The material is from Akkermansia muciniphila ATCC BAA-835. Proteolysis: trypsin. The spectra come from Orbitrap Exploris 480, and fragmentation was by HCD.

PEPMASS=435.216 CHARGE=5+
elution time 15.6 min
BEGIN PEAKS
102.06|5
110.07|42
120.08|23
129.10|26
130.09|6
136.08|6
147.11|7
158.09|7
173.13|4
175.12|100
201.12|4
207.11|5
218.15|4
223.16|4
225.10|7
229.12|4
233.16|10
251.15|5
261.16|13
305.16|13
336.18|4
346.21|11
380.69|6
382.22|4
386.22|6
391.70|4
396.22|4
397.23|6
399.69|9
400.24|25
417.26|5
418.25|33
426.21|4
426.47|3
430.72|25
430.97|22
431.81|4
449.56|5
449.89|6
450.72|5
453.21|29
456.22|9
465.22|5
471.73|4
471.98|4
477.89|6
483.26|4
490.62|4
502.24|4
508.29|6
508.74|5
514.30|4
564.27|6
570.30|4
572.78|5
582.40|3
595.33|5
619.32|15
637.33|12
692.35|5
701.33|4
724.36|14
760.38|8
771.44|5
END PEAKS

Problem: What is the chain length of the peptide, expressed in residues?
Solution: 19 amino acid residues.

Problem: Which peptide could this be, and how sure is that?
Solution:
- HSLDMRFEKVEETSHGAAK: 99%

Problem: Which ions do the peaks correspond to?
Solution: 147.11 = y1, 218.15 = y2, 346.21 = y4, 483.26 = y5, 570.30 = y6, 336.18 = y7++, 465.22 = y9++, 225.10 = b2, 453.21 = b4, 508.74 = b8++, 572.78 = b9++, 129.10 = y1-H2O, 130.09 = y1-NH3, 201.12 = y2-NH3, 391.70 = y8-H2O++, 456.22 = y9-H2O++, 564.27 = b9-NH3++, 431.81 = precursor-NH3^5, 102.06 = immonium E, 110.07 = immonium H, 120.08 = immonium F